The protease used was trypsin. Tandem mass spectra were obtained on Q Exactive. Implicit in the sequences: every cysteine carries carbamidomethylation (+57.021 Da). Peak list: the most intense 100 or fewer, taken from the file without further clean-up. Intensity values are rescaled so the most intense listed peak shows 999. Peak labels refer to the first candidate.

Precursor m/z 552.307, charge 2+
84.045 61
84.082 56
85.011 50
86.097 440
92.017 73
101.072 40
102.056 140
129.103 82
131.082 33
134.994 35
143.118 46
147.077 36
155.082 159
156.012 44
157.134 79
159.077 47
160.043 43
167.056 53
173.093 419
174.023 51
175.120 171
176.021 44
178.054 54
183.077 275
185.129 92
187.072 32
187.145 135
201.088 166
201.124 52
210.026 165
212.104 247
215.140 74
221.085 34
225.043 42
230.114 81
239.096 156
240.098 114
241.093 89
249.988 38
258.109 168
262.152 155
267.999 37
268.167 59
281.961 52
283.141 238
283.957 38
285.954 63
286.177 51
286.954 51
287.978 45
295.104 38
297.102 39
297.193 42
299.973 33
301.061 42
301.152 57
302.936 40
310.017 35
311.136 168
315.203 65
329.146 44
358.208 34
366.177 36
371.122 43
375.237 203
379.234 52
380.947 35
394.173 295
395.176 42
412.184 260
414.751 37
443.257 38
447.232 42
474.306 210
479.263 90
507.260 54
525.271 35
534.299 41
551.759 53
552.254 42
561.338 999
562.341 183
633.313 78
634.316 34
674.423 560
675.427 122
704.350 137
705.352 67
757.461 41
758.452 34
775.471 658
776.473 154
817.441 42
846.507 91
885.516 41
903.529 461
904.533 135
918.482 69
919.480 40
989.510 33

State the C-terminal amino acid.
Arginine [R].

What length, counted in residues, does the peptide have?
It contains 11 residues.

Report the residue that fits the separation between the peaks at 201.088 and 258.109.
Gap of 57.021 observed, consistent with residue mass 57.021 for glycine (G).

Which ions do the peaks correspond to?
175.120 → y1
262.152 → y2
375.237 → y3
474.306 → y4
561.338 → y5
674.423 → y6
775.471 → y7
846.507 → y8
903.529 → y9
201.088 → b2
258.109 → b3
329.146 → b4
358.208 → y3-NH3
757.461 → y7-H2O
758.452 → y7-NH3
379.234 → y7-H2O 2+
414.751 → y8-H2O 2+
885.516 → y9-H2O
183.077 → b2-H2O
311.136 → b4-H2O
412.184 → b5-H2O
525.271 → b6-H2O
102.056 → a1
173.093 → a2
230.114 → a3
301.152 → a4
187.145 → internal TL-CO
201.124 → internal LS
215.140 → internal TL
268.167 → internal ATL-H2O
286.177 → internal ATL
84.045 → E-H2O immonium
86.097 → L/I immonium
562.341 → y5 M+1
675.427 → y6 M+1
776.473 → y7 M+1
904.533 → y9 M+1

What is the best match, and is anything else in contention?
EAGATLSVLSR
Confidence: 99%
Other candidates: none